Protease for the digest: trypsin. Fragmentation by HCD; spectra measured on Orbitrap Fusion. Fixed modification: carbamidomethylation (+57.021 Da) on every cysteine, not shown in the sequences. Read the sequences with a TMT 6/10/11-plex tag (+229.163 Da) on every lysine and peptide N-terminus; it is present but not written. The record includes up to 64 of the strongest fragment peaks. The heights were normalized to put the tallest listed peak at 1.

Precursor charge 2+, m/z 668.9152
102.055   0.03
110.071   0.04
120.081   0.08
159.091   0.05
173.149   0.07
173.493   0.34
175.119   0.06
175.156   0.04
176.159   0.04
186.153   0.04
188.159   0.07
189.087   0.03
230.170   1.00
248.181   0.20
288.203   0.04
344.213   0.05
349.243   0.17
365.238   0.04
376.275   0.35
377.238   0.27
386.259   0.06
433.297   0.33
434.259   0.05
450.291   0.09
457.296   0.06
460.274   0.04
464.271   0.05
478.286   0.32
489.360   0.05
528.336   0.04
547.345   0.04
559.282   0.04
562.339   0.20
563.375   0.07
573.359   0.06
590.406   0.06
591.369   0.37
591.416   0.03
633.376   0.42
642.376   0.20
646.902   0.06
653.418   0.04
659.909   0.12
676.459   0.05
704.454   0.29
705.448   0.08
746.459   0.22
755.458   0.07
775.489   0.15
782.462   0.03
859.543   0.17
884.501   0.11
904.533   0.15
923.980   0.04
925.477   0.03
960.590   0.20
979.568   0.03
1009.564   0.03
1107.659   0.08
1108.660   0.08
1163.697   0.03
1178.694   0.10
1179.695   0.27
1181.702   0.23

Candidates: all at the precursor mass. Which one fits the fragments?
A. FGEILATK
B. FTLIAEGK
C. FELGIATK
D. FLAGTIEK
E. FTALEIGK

Chosen: B (FTLIAEGK).

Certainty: very high, 99%
Ions assigned: 376.275: y1, 433.297: y2, 562.339: y3, 633.376: y4, 746.459: y5, 859.543: y6, 960.590: y7, 377.238: b1, 478.286: b2, 591.369: b3, 704.454: b4, 775.489: b5, 904.533: b6, 460.274: b2-H2O, 573.359: b3-H2O, 349.243: a1, 450.291: a2, 563.375: a3, 676.459: a4, 659.909: p-H2O(2+), 102.055: imm E, 120.081: imm F, 230.170: intact tag